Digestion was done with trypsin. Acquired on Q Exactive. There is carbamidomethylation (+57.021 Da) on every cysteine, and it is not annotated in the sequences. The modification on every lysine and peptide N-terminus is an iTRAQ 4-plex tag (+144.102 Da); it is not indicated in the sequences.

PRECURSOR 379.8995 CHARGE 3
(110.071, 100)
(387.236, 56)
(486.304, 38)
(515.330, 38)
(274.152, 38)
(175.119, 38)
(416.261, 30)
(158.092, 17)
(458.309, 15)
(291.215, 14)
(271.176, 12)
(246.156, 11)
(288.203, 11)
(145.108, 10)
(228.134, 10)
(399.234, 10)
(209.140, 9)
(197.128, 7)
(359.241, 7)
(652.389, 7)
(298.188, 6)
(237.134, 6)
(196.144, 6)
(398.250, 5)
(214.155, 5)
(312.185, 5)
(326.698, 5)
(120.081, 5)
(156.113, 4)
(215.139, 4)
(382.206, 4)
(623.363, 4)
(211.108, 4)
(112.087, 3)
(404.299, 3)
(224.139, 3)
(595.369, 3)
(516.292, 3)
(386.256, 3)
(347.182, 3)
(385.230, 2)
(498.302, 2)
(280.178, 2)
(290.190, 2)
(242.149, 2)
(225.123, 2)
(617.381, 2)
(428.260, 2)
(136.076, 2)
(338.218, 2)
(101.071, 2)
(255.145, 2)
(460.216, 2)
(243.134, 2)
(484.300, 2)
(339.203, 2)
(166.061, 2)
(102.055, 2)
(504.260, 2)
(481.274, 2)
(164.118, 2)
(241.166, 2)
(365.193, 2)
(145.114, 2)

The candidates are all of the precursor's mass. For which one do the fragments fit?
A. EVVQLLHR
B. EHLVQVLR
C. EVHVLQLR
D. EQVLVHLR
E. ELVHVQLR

Answer: E

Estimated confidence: 99%
Fragment annotation: 175.12: y1, 288.20: y2, 416.26: y3, 515.33: y4, 652.39: y5, 326.70: y5++, 274.15: b1, 387.24: b2, 486.30: b3, 623.36: b4, 312.19: b4++, 158.09: y1-NH3, 271.18: y2-NH3, 398.25: y3-H2O, 399.23: y3-NH3, 498.30: y4-NH3, 246.16: a1, 359.24: a2, 458.31: a3, 595.37: a4, 209.14: int. VH-CO, 214.16: int. QL-CO, 228.13: int. VQ, 237.13: int. VH, 242.15: int. QL, 365.19: int. HVQ, 101.07: immonium Q, 102.06: immonium E, 110.07: immonium H, 112.09: immonium R-NH3, 145.11: tag ion